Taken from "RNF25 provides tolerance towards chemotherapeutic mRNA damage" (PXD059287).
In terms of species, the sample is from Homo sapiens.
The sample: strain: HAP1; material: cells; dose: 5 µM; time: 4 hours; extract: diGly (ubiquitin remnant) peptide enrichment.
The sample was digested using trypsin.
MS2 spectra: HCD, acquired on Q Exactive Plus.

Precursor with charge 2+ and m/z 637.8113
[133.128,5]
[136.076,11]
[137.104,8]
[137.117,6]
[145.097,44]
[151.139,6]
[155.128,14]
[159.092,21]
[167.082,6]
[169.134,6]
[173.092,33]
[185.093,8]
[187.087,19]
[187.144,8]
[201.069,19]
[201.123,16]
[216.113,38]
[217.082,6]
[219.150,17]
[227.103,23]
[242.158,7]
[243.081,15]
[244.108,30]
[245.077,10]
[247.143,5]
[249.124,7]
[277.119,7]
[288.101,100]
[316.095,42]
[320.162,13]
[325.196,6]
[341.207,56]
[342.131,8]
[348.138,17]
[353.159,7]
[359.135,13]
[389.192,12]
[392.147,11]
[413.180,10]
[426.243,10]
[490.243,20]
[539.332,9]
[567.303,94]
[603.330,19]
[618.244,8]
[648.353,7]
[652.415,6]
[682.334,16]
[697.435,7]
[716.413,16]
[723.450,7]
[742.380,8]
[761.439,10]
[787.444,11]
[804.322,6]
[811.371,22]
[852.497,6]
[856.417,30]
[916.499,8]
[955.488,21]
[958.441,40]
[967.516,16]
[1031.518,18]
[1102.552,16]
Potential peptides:
* GWDEALLTM(+15.99)SK(+8.01), firm, 99%
Modifications: oxidation on M9 and a heavy SILAC label on K11
Elemental formula: C49[13C]6H87N11[15N]2O19S
Mass error: -1.8 ppm
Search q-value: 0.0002
Protein match: Peptidyl-prolyl cis-trans isomerase FKBP3 (FKBP3, Q00688)
Location: 174-184
Measured neutral mass: 1273.608 Da
Peak annotations: 137.117 y1-H2O, 155.128 y1, 159.092 immonium W, 216.113 a2, 242.158 y2, 244.108 b2, 325.196 y3-CH4SO, 359.135 b3, 389.192 y3, 426.243 y4-CH4SO, 490.243 y4, 539.332 y5-CH4SO, 603.330 y5, 652.415 y6-CH4SO, 716.413 y6, 723.450 y7-CH4SO, 787.444 y7, 852.497 y8-CH4SO, 916.499 y8, 967.516 y9-CH4SO, 1031.518 y9